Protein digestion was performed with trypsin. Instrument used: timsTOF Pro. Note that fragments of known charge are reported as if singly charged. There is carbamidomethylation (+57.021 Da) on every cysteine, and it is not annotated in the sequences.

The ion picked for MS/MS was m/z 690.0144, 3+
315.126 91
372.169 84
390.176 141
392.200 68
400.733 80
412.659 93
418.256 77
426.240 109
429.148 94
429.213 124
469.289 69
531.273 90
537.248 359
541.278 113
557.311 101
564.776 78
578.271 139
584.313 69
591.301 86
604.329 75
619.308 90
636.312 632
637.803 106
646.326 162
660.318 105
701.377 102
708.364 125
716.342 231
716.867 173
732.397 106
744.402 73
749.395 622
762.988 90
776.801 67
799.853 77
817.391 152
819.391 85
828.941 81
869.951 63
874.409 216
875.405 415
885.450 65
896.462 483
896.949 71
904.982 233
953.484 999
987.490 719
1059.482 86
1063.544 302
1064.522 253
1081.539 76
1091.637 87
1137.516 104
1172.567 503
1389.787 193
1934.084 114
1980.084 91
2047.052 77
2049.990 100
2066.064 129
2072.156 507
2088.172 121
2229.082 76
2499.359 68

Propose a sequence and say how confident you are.
KLADQCTGLQGFLVFHSF (near certain, 99%)

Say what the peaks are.
ion	m/z
y3-H2O	372.169
y3	390.176
y4	537.248
y9^2	541.278
b11-NH3^2	578.271
y5	636.312
b12^2	660.318
b13-NH3^2	708.364
b6	716.342
b13^2	716.867
y6	749.395
b7	817.391
b8	874.409
y7	896.462
y8	953.484
b9	987.490
y9-H2O	1063.544
y9-NH3	1064.522
y9	1081.539
b11	1172.567

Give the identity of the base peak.
The signal at m/z 953.484 is annotated y8: the last 8 residues (GFLVFHSF), charge 1+.